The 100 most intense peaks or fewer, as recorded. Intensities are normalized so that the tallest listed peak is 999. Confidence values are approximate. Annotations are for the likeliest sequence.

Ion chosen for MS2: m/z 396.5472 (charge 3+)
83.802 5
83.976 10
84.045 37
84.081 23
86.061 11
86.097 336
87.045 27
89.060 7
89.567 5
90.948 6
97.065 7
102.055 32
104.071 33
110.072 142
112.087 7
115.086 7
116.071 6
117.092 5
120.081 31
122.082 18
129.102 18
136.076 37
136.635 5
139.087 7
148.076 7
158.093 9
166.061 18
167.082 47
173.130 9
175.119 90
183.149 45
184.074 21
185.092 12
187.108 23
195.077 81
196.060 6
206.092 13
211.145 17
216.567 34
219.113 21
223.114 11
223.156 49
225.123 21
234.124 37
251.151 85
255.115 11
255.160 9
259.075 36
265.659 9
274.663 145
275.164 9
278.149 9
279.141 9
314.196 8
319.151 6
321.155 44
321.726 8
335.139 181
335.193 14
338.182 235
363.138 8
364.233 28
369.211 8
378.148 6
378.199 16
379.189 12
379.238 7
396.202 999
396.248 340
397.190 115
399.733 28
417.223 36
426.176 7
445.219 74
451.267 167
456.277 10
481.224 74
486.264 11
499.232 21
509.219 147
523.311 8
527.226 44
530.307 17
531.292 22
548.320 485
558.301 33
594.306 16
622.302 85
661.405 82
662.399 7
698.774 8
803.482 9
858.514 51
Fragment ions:
m/z 84.045: E-H2O immonium
m/z 86.097: L/I immonium
m/z 102.055: a1
m/z 110.072: H immonium
m/z 112.087: R-NH3 immonium
m/z 136.076: Y immonium
m/z 158.093: y1-NH3
m/z 175.119: y1
m/z 183.149: int. LP-CO
m/z 211.145: int. LP
m/z 223.156: int. IH-CO
m/z 251.151: int. IH
m/z 255.115: b4-H2O^2
m/z 259.075: b2-H2O
m/z 274.663: y4^2
m/z 275.164: y4^2 13C
m/z 321.155: y2-NH3
m/z 338.182: y2
m/z 364.233: int. IHL
m/z 399.733: y6^2
m/z 451.267: y3
m/z 456.277: y7^2
m/z 499.232: a4
m/z 509.219: b4-H2O
m/z 527.226: b4
m/z 530.307: y4-H2O
m/z 531.292: y4-NH3
m/z 548.320: y4
m/z 622.302: b5-H2O
m/z 661.405: y5
Match: EM(ox)IHLPIYR
How sure: confident
Mods: oxidation on M2; Monoisotopic mass: 1186.6169 Da; Mass error: +2.4 ppm; Explained intensity: 48%; Bond coverage: 7 of 8; Protein: E3 ubiquitin-protein ligase MARCHF6 (MARCHF6, O60337); Protein positions: 467-475; Species: Homo sapiens; Measured neutral mass: 1186.620 Da; Residues whose order the peaks leave open: E1-M2

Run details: The biological source of the sample is Homo sapiens. The sample: extract: MHC class I immunoprecipitated peptides. There was no protease digestion in this experiment. Instrument used: orbitrap.